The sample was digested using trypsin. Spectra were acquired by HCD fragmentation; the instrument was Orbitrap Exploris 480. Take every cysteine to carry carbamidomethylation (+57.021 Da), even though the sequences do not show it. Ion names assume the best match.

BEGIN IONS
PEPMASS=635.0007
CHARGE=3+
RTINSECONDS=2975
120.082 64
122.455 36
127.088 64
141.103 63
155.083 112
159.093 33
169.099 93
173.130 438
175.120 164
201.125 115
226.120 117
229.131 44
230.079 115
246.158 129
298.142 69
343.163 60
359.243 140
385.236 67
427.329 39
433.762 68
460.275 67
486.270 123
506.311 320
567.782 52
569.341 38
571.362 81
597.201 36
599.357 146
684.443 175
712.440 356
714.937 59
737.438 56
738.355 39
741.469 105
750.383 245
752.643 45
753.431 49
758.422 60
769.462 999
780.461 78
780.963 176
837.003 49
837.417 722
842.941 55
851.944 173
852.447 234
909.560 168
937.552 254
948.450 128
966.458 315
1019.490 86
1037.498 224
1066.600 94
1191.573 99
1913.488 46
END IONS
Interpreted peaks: 769.462 (b(7)); 837.417 (y(7)); 173.130 (a(2)); 712.440 (b(6)); 506.311 (y(4)); 966.458 (y(8)); 937.552 (b(9)); 750.383 (y(6)); 852.447 (y(15)^2 isotope); 1037.498 (y(9)); 684.443 (a(6)); 851.944 (y(15)^2); 909.560 (a(9)); 175.120 (y(1)); 599.357 (b(5)); 359.243 (y(3)); 246.158 (y(2)); 948.450 (y(8)-H2O); 486.270 (b(4)); 226.120 (int(GPA)); 201.125 (b(2)); 155.083 (int(GP)); 741.469 (a(7)); 1191.573 (y(11)); 1066.600 (b(10)); 169.099 (int(PA)); 1019.490 (y(9)-H2O); 571.362 (a(5)); 298.142 (int(PAE)); 433.762 (b(8)^2); 385.236 (b(7)^2); 460.275 (b(9)-H2O^2); 127.088 (int(GP-CO)); 120.082 (Imm-F); 141.103 (int(PA-CO)); 842.941 (y(15)-H2O^2); 567.782 (y(10)^2); 229.131 (y(2)-NH3)
Sequences that fit:
#1 SLERILGPAESDEFLAR, high
Chemical formula: C83H135N23O28
Calculated mass: 1901.9847 Da
Explained intensity: 87%
Bonds covered: 13 of 16
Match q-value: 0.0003
Observed mass: 1901.980 Da
Stretches of unproven order: S1-L2, E3-R4, D12-E13